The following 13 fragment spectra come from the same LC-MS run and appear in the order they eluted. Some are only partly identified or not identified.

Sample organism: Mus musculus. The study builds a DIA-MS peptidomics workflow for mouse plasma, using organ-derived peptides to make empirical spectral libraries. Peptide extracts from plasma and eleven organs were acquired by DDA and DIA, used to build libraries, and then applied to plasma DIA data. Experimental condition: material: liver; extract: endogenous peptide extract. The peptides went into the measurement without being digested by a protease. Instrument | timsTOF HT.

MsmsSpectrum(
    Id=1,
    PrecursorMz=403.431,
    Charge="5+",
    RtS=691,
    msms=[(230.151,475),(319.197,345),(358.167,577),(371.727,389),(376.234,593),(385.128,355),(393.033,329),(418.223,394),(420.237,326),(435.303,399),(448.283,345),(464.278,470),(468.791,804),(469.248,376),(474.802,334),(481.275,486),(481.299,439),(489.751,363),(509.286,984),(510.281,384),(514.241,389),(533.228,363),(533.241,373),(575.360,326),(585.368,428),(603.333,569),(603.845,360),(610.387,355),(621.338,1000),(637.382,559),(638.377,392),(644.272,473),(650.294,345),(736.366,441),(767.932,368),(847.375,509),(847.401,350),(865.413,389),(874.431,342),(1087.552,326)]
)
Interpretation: SVKAKTAHIVLEDGTKMKG
Conf.: 90%
Fragment assignments: 468.791 b9++; 489.751 y9++; 603.333 y6-H2O; 621.338 y6; 736.366 y7; 847.401 y8-H2O; 865.413 y8

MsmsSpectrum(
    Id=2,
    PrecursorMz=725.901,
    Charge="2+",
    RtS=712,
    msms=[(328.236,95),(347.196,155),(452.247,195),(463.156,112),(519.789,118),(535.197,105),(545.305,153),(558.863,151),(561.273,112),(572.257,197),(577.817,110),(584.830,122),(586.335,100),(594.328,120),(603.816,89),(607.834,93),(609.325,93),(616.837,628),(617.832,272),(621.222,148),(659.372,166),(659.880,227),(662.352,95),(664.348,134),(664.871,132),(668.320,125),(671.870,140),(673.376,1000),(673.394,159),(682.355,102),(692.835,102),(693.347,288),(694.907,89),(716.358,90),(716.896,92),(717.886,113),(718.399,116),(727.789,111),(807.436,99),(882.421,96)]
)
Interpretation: KAKEIGFSDKQIS
Conf.: 90%
Fragment assignments: 328.236 b3; 347.196 y3; 607.834 b11-H2O++; 616.837 b11++; 664.871 b12-NH3++; 673.376 b12++; 716.896 prec-H2O++

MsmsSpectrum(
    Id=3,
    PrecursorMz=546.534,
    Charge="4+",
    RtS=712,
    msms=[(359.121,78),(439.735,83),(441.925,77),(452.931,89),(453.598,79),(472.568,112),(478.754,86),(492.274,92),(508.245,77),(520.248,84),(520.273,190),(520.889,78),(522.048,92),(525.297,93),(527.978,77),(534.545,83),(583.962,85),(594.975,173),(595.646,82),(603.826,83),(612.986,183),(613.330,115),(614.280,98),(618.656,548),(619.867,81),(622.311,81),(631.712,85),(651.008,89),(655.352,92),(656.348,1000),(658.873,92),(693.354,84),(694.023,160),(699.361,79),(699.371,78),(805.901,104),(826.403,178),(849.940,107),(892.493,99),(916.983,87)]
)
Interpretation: SELAQARDETKKTQNDVLH
Conf.: 90%
Fragment assignments: 594.975 y15+++; 618.656 y16+++; 656.348 y17+++; 699.361 y18+++; 826.403 y7

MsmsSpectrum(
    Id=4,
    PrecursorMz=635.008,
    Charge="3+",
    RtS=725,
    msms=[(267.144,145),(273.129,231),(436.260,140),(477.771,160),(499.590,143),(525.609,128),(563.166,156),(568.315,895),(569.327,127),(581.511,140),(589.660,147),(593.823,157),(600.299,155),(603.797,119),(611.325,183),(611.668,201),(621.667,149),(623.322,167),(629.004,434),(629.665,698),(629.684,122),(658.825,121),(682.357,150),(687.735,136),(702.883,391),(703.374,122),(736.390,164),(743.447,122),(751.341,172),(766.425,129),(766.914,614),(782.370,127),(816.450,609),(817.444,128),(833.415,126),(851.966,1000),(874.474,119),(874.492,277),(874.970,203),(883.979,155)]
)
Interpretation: AEAVQKSRTVDSKSLFH
Conf.: 90%
Fragment assignments: 568.315 y15+++; 611.325 y16+++; 629.004 prec-H2O+++; 702.883 y12++; 766.914 y13++; 816.450 y14++; 833.415 y7; 851.966 y15++; 874.474 b16++; 874.970 b16++ isotope

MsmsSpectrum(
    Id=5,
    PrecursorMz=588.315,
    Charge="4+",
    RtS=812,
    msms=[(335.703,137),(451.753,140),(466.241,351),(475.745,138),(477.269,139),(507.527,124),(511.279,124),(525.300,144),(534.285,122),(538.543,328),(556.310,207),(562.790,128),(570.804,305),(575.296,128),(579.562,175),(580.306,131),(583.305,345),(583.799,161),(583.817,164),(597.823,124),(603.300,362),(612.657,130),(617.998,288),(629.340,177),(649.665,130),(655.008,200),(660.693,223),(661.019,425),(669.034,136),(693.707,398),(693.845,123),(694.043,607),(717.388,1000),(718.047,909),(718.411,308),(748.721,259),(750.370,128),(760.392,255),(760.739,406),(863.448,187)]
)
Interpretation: AEAVQKSRTVDSKSLFHYRQ
Conf.: 99%
Fragment assignments: 466.241 y3; 475.745 y7++; 477.269 b9-H2O++; 534.285 b15+++; 575.296 y14+++; 583.305 y9++; 583.817 prec-H2O++++; 603.300 y4; 617.998 y15+++; 660.693 y16+++; 693.707 y17+++; 694.043 y17+++ isotope; 717.388 y18+++; 750.370 y5; 760.392 y19+++; 863.448 y6

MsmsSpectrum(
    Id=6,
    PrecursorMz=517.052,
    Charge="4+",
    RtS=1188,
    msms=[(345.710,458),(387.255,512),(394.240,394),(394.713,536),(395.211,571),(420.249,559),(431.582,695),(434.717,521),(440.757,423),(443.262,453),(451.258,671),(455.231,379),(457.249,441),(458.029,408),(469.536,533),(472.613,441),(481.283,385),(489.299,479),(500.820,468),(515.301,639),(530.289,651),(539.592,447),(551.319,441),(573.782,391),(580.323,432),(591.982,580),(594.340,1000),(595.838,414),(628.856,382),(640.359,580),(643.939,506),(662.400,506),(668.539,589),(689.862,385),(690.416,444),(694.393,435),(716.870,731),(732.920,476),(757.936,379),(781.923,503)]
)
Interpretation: SRAKHHAISAKLNKPFLF
Conf.: 90%
Fragment assignments: 394.713 b7++; 443.262 b4; 451.258 b8++; 530.289 b10++; 580.323 b5; 594.340 b11++

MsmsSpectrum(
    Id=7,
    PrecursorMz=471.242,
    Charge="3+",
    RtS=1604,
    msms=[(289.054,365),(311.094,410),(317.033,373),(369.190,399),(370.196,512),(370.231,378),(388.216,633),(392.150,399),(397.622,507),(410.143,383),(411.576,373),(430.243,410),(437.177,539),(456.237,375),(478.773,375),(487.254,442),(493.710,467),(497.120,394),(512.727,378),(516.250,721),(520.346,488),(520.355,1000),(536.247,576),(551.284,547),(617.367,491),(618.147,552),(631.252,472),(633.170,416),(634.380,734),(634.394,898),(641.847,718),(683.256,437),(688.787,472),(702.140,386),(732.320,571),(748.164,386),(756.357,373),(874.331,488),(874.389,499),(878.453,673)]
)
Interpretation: EKFEDENFILK
Conf.: 90%
Fragment assignments: 516.250 b4-H2O; 520.346 y4; 617.367 y5-NH3; 634.394 y5; 641.847 y10++; 878.453 y7

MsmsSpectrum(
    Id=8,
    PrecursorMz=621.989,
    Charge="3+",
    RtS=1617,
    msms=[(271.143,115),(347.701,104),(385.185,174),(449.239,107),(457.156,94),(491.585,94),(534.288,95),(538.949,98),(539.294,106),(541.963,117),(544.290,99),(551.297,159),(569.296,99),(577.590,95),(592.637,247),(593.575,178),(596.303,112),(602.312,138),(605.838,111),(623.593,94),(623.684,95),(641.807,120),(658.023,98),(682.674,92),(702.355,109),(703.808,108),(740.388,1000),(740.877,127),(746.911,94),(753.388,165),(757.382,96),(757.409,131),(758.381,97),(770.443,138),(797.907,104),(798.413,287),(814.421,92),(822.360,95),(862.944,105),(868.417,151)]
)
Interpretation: AAQNPLSQADRPHQLFA
Conf.: 60%
Fragment assignments: 271.143 b3; 385.185 b4; 740.388 y13++; 814.421 b15++

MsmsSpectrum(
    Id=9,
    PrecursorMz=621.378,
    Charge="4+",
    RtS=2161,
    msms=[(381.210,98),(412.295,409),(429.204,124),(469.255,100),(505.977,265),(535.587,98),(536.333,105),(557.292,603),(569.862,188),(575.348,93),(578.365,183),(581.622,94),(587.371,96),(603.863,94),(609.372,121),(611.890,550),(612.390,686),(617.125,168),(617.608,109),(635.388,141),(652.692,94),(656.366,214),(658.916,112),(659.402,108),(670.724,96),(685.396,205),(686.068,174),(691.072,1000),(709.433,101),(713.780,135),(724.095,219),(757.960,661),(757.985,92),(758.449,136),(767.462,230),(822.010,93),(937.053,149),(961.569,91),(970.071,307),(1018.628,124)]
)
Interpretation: ALKVPTTEKPTVTVNFRKLLLN
Conf.: 90%
Fragment assignments: 412.295 b4; 557.292 int(PTTEK); 575.348 y20++++; 609.372 y10++; 617.125 prec-NH3++++; 658.916 y11++; 691.072 y18+++; 709.433 y12++; 724.095 y19+++; 757.960 y13++; 822.010 y14++; 937.053 y16++

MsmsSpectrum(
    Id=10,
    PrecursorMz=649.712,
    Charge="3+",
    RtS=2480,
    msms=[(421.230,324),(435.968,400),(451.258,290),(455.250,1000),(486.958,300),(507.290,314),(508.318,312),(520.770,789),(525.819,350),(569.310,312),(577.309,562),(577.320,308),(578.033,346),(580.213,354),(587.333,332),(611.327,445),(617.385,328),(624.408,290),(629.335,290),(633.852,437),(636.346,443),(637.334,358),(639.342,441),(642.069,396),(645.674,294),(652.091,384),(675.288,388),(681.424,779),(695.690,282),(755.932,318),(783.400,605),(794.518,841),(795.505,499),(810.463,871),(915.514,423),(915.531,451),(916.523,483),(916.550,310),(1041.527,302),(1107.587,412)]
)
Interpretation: ARPTGGAGAVAMLIGPKAPLV
Conf.: 90%
Fragment assignments: 455.250 b11++; 520.770 b12++; 577.309 b13++; 611.327 b7; 624.408 y6; 633.852 b14++; 681.424 y7; 794.518 y8; 810.463 b18++; 915.531 b20++

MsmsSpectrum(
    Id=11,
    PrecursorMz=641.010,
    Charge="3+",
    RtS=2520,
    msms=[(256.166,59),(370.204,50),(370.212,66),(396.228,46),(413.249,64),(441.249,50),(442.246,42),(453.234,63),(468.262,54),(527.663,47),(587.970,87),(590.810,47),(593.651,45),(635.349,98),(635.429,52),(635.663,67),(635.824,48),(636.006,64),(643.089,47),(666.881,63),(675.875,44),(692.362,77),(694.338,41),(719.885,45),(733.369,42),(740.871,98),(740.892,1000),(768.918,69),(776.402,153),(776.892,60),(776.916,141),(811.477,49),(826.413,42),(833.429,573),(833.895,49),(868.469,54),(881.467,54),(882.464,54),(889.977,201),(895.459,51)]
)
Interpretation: AALNAPIQRTDFGIFRM
Conf.: 90%
Fragment assignments: 256.166 b3; 370.212 b4; 396.228 int(LNAP); 441.249 b5; 453.234 y3; 593.651 y15+++; 635.824 y10++; 692.362 y11++; 740.892 y12++; 776.402 y13++; 833.429 y14++; 881.467 y15-NH3++; 889.977 y15++

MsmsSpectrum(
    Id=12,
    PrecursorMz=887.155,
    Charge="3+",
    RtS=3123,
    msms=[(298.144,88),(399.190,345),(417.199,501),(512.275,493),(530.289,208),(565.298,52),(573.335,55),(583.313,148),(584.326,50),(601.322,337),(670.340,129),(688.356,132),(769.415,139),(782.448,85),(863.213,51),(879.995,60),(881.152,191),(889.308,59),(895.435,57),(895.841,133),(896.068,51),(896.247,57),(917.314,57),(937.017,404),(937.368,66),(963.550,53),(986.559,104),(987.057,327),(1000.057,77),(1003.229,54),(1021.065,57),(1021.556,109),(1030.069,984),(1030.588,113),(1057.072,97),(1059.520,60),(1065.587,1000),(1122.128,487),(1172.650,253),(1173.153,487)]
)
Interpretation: DSLTLASVNTDFAFSLYKKLALKN
Conf.: 90%
Fragment assignments: 298.144 b3-H2O; 399.190 b4-H2O; 417.199 b4; 512.275 b5-H2O; 530.289 b5; 583.313 b6-H2O; 601.322 b6; 670.340 b7-H2O; 688.356 b7; 769.415 b8-H2O; 879.995 y15++; 881.152 prec-H2O+++; 937.017 y16++; 986.559 y17++; 1021.065 y18-H2O++; 1021.556 y18-NH3++; 1030.069 y18++; 1057.072 y19-NH3++; 1065.587 y19++; 1122.128 y20++; 1172.650 y21++; 1173.153 y21++ isotope

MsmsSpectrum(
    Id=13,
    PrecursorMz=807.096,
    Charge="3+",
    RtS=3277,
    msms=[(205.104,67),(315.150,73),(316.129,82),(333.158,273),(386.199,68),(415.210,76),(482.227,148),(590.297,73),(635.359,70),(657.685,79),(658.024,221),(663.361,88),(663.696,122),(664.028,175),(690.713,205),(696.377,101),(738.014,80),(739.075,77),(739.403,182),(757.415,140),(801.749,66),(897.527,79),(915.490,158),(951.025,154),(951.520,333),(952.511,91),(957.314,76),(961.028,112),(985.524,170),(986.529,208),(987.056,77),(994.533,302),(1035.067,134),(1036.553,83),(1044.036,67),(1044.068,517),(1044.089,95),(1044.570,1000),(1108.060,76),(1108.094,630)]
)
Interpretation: DPTSVTLKPMEIRTFLASVQW
Conf.: 90%
Fragment assignments: 316.129 y2-NH3; 333.158 y2; 482.227 b5-H2O; 590.297 y5; 915.490 b16++; 951.025 b17++; 951.520 y16-H2O++; 985.524 b18-H2O++; 994.533 b18++; 1035.067 b19-H2O++; 1044.068 b19++; 1044.570 y18-H2O++; 1108.094 b20++